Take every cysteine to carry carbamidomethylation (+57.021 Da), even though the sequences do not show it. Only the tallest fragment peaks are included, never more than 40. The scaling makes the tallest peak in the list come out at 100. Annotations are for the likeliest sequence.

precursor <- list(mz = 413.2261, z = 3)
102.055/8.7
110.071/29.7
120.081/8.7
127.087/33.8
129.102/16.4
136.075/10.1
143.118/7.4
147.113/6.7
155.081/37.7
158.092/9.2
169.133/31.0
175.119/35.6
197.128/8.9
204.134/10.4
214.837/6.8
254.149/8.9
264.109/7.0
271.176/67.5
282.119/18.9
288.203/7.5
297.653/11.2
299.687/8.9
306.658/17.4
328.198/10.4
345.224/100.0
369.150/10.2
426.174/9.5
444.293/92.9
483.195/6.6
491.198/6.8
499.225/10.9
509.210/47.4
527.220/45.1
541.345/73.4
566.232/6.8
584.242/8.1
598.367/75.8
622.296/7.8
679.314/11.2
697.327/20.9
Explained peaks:
175.119,y1
288.203,y2
345.224,y3
444.293,y4
541.345,y5
271.176,y5^2
598.367,y6
299.687,y6^2
282.119,b3
369.150,b4
426.174,b5
527.220,b6
697.327,b8
158.092,y1-17
328.198,y3-17
264.109,b3-18
509.210,b6-18
622.296,b7-18
679.314,b8-18
499.225,a6
127.087,GP-28 internal
155.081,GP internal
169.133,PV-28 internal
197.128,PV internal
254.149,GPV internal
110.071,immonium H
Best hit: SGHSGTIGPVGLR, 99%
Modified residues: none
Theoretical neutral mass: 1236.6575 Da
Bond coverage: 10 of 12
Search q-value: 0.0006
From protein: Collagen type I alpha 2 L homeolog isoform X1 (col1a2.L, A0A1L8FVR5)
Location: 1063-1075
Neutral mass: 1236.656 Da

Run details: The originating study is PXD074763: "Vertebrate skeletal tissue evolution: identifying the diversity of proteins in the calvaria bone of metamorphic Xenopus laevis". The origin of the sample is Xenopus laevis. Stage NF60 calvaria cleaned with collagenase/trypsin and dried, chondroitinase-treated, then extracted sequentially with 4 M guanidine (E1) and 0.5 M EDTA (E2). SP3 cleanup and trypsin digestion, reversed-phase nanoLC on UltiMate 3000 with Q Exactive HF-X, HCD. Recorded for this sample: material: calvaria bone (frontoparietal); time: stage NF60 (metamorphic tadpole). Proteins were proteolysed with trypsin. Measured on Q Exactive HF-X (HCD).